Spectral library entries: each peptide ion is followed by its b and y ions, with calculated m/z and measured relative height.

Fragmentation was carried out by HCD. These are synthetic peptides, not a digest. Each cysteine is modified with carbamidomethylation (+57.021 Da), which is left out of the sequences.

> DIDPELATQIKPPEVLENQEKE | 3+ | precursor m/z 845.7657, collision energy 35
peak(148.060, 60) y1;
peak(229.118, 999) b2;
peak(276.155, 431) y2;
peak(324.153, 99) y5++;
peak(344.145, 451) b3;
peak(405.198, 150) y3;
peak(441.198, 48) b4;
peak(533.257, 89) y4;
peak(570.241, 99) b5;
peak(607.799, 62) y10++;
peak(647.299, 272) y5;
peak(656.325, 859) y11++;
peak(683.325, 88) b6;
peak(720.372, 193) y12++;
peak(776.342, 167) y6;
peak(855.409, 30) b8;
peak(889.426, 196) y7;
peak(891.468, 190) y15++;
peak(926.986, 161) y16++;
peak(983.528, 161) y17++;
peak(988.495, 106) y8;
peak(1048.050, 71) y18++;
peak(1096.576, 247) y19++;
peak(1117.537, 46) y9;
peak(1154.089, 87) y20++;
peak(1214.590, 183) y10;
peak(1311.643, 729) y11;
peak(1439.738, 73) y12

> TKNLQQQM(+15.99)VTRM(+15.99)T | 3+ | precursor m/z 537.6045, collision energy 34
peak(120.066, 86) y1;
peak(212.105, 45) y3++;
peak(230.150, 523) b2;
peak(262.628, 10) y4++;
peak(267.101, 67) y2;
peak(293.171, 120) b5++;
peak(312.163, 28) y5++;
peak(344.193, 265) b3;
peak(357.201, 191) b6++;
peak(385.680, 36) y6++;
peak(421.230, 95) b7++;
peak(423.202, 300) y3;
peak(449.710, 33) y7++;
peak(457.277, 224) b4;
peak(494.748, 25) b8++;
peak(524.250, 999) y4;
peak(577.768, 20) y9++;
peak(585.336, 219) b5;
peak(623.318, 723) y5;
peak(634.310, 24) y10++;
peak(672.856, 17) b11++;
peak(713.394, 113) b6;
peak(770.354, 316) y6;
peak(841.453, 56) b7;
peak(898.412, 112) y7;
peak(988.488, 26) b8;
peak(1026.471, 59) y8

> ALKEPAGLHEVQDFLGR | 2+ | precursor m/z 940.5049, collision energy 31
peak(175.119, 81) y1;
peak(185.128, 35) b2;
peak(232.140, 65) y2;
peak(313.223, 102) b3;
peak(345.224, 30) y3;
peak(442.266, 456) b4;
peak(492.293, 310) y4;
peak(539.319, 17) b5;
peak(550.778, 90) y9++;
peak(607.320, 73) y5;
peak(610.356, 21) b6;
peak(635.831, 55) y11++;
peak(671.349, 38) y12++;
peak(719.875, 736) y13++;
peak(735.378, 104) y6;
peak(780.461, 31) b8;
peak(784.397, 81) y14++;
peak(834.447, 137) y7;
peak(848.444, 198) y15++;
peak(853.449, 17) b16++;
peak(904.986, 38) y16++;
peak(917.520, 29) b9;
peak(963.489, 206) y8;
peak(1046.563, 28) b10;
peak(1100.548, 358) y9;
peak(1145.631, 20) b11;
peak(1213.632, 78) y10;
peak(1270.654, 176) y11;
peak(1341.691, 91) y12;
peak(1388.717, 55) b13;
peak(1438.744, 999) y13;
peak(1567.786, 141) y14;
peak(1648.869, 13) b15;
peak(1695.881, 25) y15